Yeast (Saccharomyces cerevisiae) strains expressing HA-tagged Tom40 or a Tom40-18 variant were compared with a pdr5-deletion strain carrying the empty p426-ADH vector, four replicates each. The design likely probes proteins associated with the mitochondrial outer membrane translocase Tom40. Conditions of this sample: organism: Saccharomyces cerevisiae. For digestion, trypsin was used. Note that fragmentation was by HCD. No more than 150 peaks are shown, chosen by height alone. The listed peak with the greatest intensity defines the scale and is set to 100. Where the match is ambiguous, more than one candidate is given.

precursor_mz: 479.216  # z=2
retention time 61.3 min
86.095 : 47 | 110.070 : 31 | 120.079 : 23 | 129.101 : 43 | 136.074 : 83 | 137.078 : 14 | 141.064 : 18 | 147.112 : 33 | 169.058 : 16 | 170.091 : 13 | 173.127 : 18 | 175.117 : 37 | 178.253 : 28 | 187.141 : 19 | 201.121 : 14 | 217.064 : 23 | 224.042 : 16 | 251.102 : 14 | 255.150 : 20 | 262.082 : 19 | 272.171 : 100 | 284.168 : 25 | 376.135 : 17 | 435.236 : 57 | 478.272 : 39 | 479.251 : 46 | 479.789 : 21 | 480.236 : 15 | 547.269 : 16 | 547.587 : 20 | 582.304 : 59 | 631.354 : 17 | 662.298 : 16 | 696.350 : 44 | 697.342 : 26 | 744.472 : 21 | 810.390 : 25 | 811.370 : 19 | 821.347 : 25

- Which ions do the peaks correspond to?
  y1+ +R (175.117); y2+ +P (272.171); y3+ +Y (435.236); y4+ +F (582.304); y5+ +N (696.350); y6+ +N (810.390); b2+ +M[+15.9949]N (262.082); b3+ +N (376.135); y2-NH3+ (255.150); imm. F (120.079); imm. Y (136.074); imm. Y iso1 (137.078)

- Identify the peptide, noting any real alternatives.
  {"M[+15.9949]NNFYPR": "firm, 99%"}

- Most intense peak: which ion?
  Ion y2+ is the peak at m/z 272.171: the last 2 residues (PR), charge 1+.

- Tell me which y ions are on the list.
  y1, y2, y3, y4, y5 and y6.

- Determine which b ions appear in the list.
  b2 and b3.